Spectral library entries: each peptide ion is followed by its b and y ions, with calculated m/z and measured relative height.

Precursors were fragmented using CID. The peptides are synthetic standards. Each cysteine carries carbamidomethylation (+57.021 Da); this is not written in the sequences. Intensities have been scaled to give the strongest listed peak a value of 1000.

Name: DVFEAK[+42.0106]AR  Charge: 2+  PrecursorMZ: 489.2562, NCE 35
175.119 [60] = y1+
215.103 [240] = b2+
246.156 [130] = y2+
362.171 [170] = b3+
382.208 [1000] = y6++
416.262 [210] = y3+
431.743 [10] = y7++
562.251 [130] = b5+
616.341 [290] = y5+
732.356 [110] = b6+
763.410 [790] = y6+
803.393 [80] = b7+

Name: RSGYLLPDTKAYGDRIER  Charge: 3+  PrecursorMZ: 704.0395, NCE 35
287.177 [310] = y4++
301.162 [10] = b3+
304.162 [20] = y2+
417.246 [60] = y3+
454.733 [20] = y7++
464.225 [30] = b4+
490.251 [70] = y8++
554.299 [30] = y9++
573.347 [100] = y4+
577.309 [90] = b5+
601.830 [80] = b11++
604.823 [1000] = y10++
662.336 [120] = y11++
683.362 [70] = b12++
688.374 [10] = y5+
690.393 [180] = b6+
710.863 [40] = y12++
711.872 [60] = b13++
745.395 [20] = y6+
767.405 [50] = y13++
769.386 [70] = b14++
787.446 [20] = b7+
823.947 [50] = y14++
847.436 [70] = b15++
902.473 [890] = b8+
903.979 [510] = b16++
905.478 [60] = y15++
908.458 [30] = y7+
933.989 [110] = y16++
968.500 [900] = b17++
977.505 [390] = y17++
979.496 [30] = y8+
1003.521 [70] = b9+
1131.616 [20] = b10+
1537.765 [100] = b14+

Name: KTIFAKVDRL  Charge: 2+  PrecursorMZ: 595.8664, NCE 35
230.150 [30] = b2+
281.173 [30] = b5++
288.203 [160] = y2+
315.700 [30] = y5++
343.234 [40] = b3+
345.221 [10] = b6++
351.219 [30] = y6++
394.755 [10] = b7++
403.230 [90] = y3+
424.753 [210] = y7++
452.269 [20] = b8++
481.295 [340] = y8++
490.302 [90] = b4+
502.298 [250] = y4+
530.319 [320] = b9++
531.819 [1000] = y9++
561.340 [170] = b5+
630.393 [310] = y5+
689.434 [110] = b6+
701.430 [380] = y6+
788.503 [60] = b7+
848.499 [560] = y7+
903.530 [200] = b8+
961.583 [320] = y8+
1059.631 [20] = b9+
1062.631 [210] = y9+

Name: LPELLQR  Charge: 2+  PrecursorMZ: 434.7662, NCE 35
175.119 [20] = y1+
211.144 [40] = b2+
303.178 [50] = y2+
340.187 [50] = b3+
378.224 [1000] = y6++
416.262 [110] = y3+
453.271 [20] = b4+
529.346 [80] = y4+
566.355 [20] = b5+
658.388 [160] = y5+
755.441 [70] = y6+

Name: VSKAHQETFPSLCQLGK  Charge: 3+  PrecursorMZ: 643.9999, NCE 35
204.134 [20] = y2+
315.203 [20] = b3+
317.218 [20] = y3+
326.182 [10] = b6++
359.699 [10] = y6++
386.240 [10] = b4+
390.704 [50] = b7++
441.227 [60] = b8++
445.277 [30] = y4+
451.742 [1000] = y8++
514.762 [440] = b9++
523.299 [70] = b5+
525.276 [160] = y9++
563.288 [100] = b10++
575.800 [10] = y10++
605.308 [150] = y5+
606.804 [90] = b11++
651.357 [20] = b6+
663.346 [60] = b12++
704.350 [40] = y12++
718.392 [110] = y6+
743.361 [40] = b13++
772.880 [50] = y13++
780.400 [50] = b7+
805.424 [190] = y7+
807.391 [100] = b14++
808.398 [90] = y14++
863.933 [90] = b15++
872.446 [90] = y15++
881.448 [80] = b8+
892.443 [60] = b16++
902.476 [990] = y8+
915.962 [50] = y16++
1028.516 [360] = b9+
1049.545 [60] = y9+
1150.593 [30] = y10+

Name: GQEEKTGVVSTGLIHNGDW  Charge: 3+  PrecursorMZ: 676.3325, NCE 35
205.097 [30] = y1+
320.124 [20] = y2+
444.173 [10] = b4+
456.222 [20] = y8++
464.740 [40] = b9++
491.188 [40] = y4+
506.746 [20] = y9++
508.256 [30] = b10++
550.262 [90] = y10++
558.780 [40] = b11++
572.267 [10] = b5+
587.291 [30] = b12++
599.796 [20] = y11++
628.247 [80] = y5+
643.833 [140] = b13++
649.330 [20] = y12++
700.375 [90] = b14++
741.331 [90] = y6+
768.904 [200] = b15++
825.926 [30] = b16++
829.405 [40] = b8+
854.416 [130] = y7+
856.934 [20] = y16++
911.950 [1000] = b18++
921.455 [20] = y17++
928.473 [40] = b9+
1012.485 [20] = y9+
1015.505 [10] = b10+
1099.517 [20] = y10+

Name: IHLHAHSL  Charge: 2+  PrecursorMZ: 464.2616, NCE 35
214.119 [10] = y4++
219.134 [100] = y2+
251.150 [490] = b2+
339.190 [30] = y6++
355.198 [220] = b6++
356.193 [110] = y3+
364.234 [290] = b3+
398.714 [750] = b7++
407.720 [1000] = y7++
427.230 [140] = y4+
501.293 [80] = b4+
564.289 [190] = y5+
572.330 [60] = b5+
677.373 [610] = y6+
709.389 [160] = b6+
796.421 [30] = b7+
814.432 [20] = y7+

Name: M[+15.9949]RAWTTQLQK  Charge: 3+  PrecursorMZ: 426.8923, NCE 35
147.113 [67] = y1+
258.661 [33] = y4++
275.171 [33] = y2+
281.134 [67] = b4++
309.184 [133] = y5++
331.658 [200] = b5++
359.708 [100] = y6++
382.181 [400] = b6++
388.255 [100] = y3+
446.211 [67] = b7++
502.753 [133] = b8++
516.314 [200] = y4+
561.260 [67] = b4+
566.782 [1000] = b9++
617.362 [167] = y5+
662.308 [67] = b5+
718.409 [33] = y6+

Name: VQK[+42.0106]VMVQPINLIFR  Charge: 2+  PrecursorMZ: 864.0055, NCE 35
322.187 [80] = y2+
398.240 [240] = b3+
435.271 [80] = y3+
497.308 [190] = b4+
548.355 [60] = y4+
628.349 [240] = b5+
662.398 [120] = y5+
727.417 [500] = b6+
750.442 [280] = y12++
775.482 [20] = y6+
814.471 [40] = y13++
855.476 [330] = b7+
872.535 [1000] = y7+
1000.594 [840] = y8+
1065.613 [70] = b9+
1099.662 [360] = y9+
1179.655 [40] = b10+
1230.703 [580] = y10+
1292.740 [80] = b11+
1329.771 [270] = y11+
1405.824 [80] = b12+
1499.877 [60] = y12+
1552.892 [40] = b13+

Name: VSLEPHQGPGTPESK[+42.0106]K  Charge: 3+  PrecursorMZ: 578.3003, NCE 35
187.108 [50] = b2+
300.192 [10] = b3+
315.676 [100] = y5++
366.200 [10] = y6++
404.250 [20] = y3+
429.234 [110] = b4+
443.237 [30] = y8++
471.748 [20] = y9++
501.754 [10] = b10++
526.287 [10] = b5+
533.293 [10] = y4+
535.777 [40] = y10++
552.278 [120] = b11++
604.307 [40] = y11++
630.346 [160] = y5+
652.833 [560] = y12++
663.346 [20] = b6+
708.841 [130] = b14++
717.355 [170] = y13++
773.897 [1000] = y14++
817.413 [460] = y15++
848.426 [10] = b8+
885.468 [30] = y8+
942.489 [20] = y9+
1103.548 [30] = b11+

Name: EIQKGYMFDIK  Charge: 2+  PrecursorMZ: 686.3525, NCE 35
243.134 [20] = b2+
260.197 [520] = y2+
371.193 [50] = b3+
375.224 [50] = y3+
499.287 [20] = b4+
501.260 [40] = y8++
522.292 [90] = y4+
556.309 [360] = b5+
565.289 [110] = y9++
613.300 [20] = b10++
621.831 [180] = y10++
653.333 [140] = y5+
719.372 [20] = b6+
816.396 [110] = y6+
850.413 [30] = b7+
873.417 [850] = y7+
997.481 [40] = b8+
1001.512 [290] = y8+
1112.508 [1000] = b9+
1129.571 [70] = y9+
1225.592 [130] = b10+

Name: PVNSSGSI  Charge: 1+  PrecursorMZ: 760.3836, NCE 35
276.155 [25] = y3+
311.171 [825] = b3+
363.187 [125] = y4+
398.203 [587] = b4+
450.219 [375] = y5+
485.235 [462] = b5+
542.257 [300] = b6+
564.262 [763] = y6+
629.289 [1000] = b7+
663.331 [100] = y7+

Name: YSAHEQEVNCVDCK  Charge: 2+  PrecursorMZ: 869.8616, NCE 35
307.143 [770] = y2+
422.170 [310] = y3+
423.175 [60] = b7++
459.199 [230] = b4+
512.215 [10] = y8++
521.239 [110] = y4+
529.731 [20] = b9++
588.241 [430] = b5+
609.746 [80] = b10++
640.766 [70] = y10++
659.280 [60] = b11++
681.269 [280] = y5+
709.295 [910] = y11++
716.300 [320] = b6+
744.814 [570] = y12++
788.330 [260] = y13++
795.312 [830] = y6+
796.809 [240] = b13++
845.342 [350] = b7+
894.381 [380] = y7+
944.411 [550] = b8+
1023.423 [340] = y8+
1058.454 [230] = b9+
1151.482 [460] = y9+
1218.484 [140] = b10+
1280.525 [590] = y10+
1317.553 [370] = b11+
1417.583 [90] = y11+
1432.580 [1000] = b12+
1575.653 [30] = y13+
1592.610 [60] = b13+